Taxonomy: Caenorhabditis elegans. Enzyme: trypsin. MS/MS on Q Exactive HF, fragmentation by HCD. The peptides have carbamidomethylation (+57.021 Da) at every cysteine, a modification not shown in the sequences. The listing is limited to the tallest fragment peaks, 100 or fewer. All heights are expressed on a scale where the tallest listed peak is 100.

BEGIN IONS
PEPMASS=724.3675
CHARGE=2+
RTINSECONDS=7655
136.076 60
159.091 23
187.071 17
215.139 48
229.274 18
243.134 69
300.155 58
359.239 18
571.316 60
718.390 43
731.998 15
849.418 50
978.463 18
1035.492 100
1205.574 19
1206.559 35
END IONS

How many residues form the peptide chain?
The peptide is 13 residues long.

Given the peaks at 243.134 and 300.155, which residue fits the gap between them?
With a residue mass of 57.021, glycine (G) matches the gap of 57.021.

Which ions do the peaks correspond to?
359.239 y3
571.316 y5
718.390 y6
849.418 y7
978.463 y8
1035.492 y9
1205.574 y11
243.134 b2
300.155 b3
215.139 a2
187.071 internal-EG

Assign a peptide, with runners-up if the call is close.
#1 IEGLGEMFPDALR - 0.99

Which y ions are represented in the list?
y3, y5, y6, y7, y8, y9 and y11.

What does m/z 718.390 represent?
What appears at m/z 718.390 is y6, namely the last 6 residues (FPDALR), charge 1+.

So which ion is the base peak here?
m/z 1035.492: y9, the last 9 residues (GEMFPDALR), charge 1+.

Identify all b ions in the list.
b2 and b3.